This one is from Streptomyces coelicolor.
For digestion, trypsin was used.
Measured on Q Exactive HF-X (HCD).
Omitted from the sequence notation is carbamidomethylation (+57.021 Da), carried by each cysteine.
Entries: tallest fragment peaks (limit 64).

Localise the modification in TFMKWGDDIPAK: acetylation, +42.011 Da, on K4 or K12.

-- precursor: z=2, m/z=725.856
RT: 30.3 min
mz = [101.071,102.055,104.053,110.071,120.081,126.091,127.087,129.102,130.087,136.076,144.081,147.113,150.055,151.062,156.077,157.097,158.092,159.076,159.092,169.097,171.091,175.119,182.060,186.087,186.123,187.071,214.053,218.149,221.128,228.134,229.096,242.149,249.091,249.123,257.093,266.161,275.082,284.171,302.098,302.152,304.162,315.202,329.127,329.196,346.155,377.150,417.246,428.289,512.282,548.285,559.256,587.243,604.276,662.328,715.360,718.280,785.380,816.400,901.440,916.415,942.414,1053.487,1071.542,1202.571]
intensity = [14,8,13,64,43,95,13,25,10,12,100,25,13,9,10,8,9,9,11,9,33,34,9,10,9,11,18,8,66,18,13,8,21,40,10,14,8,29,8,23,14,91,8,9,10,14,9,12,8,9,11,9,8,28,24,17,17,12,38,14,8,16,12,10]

Putting the modification on K4 matches y1 at 147.113, y3 at 315.202 and y8 at 901.440; putting it on K12 does not. Answer: K4 (TFMK[+42.0106]WGDDIPAK).

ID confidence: 99%
Fragment annotation: M immonium = 104.053 | F immonium = 120.081 | K(ac)-NH3 immonium = 126.091 | y1-H2O = 129.102 | y1-NH3 = 130.087 | y1 = 147.113 | W immonium = 159.092 | y2 = 218.149 | a2 = 221.128 | b2 = 249.123 | y3 = 315.202 | y4 = 428.289 | y7 = 715.360 | y8 = 901.440 | y9 = 1071.542 | y10 = 1202.571